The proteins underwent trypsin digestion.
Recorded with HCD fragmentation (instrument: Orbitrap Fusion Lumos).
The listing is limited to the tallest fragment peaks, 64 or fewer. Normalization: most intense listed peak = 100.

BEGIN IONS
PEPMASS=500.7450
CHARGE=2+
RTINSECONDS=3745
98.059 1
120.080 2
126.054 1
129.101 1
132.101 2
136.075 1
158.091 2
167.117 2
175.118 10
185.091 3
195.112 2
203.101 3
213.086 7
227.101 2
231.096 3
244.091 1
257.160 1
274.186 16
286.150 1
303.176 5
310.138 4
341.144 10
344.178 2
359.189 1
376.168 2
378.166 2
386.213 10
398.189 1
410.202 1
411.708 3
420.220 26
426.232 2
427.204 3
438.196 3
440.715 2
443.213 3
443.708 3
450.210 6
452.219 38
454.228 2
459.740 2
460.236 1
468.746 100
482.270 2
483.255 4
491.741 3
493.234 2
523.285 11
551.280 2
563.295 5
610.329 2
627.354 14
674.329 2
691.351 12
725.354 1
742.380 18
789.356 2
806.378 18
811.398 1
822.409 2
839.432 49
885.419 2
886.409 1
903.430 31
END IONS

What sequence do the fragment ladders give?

The precursor at m/z 500.7450 with charge 2+ has a neutral mass of 999.475 Da.

Stepping through the y ions from the C-terminus, beginning from water plus a proton (19.018):
y1 175.118: +156.100 = R
y(n) 303.176: +128.058 = a gap (could be Q, or A + G, in either order)
y(n) 450.210: +147.034 = M(+15.99)
y(n) 563.295: +113.085 = L/I
y(n) 691.351: +128.056 = Q
y(n) 806.378: +115.027 = D
y(n) 903.430: +97.052 = P
End of the y ladder to MH+: 97.05 = P

From the N-terminus, the b series, with one proton (1.007) as its origin:
b2 195.112: +194.105 = tentatively P + P
b3 310.138: +115.026 = D
b4 438.196: +128.058 = Q
b5 551.280: +113.084 = L/I

The steps fix PPDQLM[Oxidation][128.058]R, where a mass stands for residues that they leave open. L is written for L/I.

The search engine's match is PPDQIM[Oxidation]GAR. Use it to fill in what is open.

GA weighs 128.059, for the gap of 128.058.
Its calculated mass is 999.481 Da, and the precursor gives 999.475.

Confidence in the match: 0.99
What each peak is:
y1-NH3 158.091
a2 167.117
y1 175.118
b2 195.112
y3-NH3 286.150
y3 303.176
b3 310.138
internal PDQ 341.144
y4-CH4SO 386.213
a4 410.202
y8-CH4SO++ 420.220
b4 438.196
y8-H2O++ 443.213
y8-NH3++ 443.708
y4 450.210
y8++ 452.219
internal PDQI 454.228
prec-CH4SO++ 468.746
prec-H2O++ 491.741
a5 523.285
b5 551.280
y5 563.295
y6-CH4SO 627.354
y6-NH3 674.329
y6 691.351
y7-CH4SO 742.380
y7-NH3 789.356
y7 806.378
y8-CH4SO 839.432
y8-H2O 885.419
y8-NH3 886.409
y8 903.430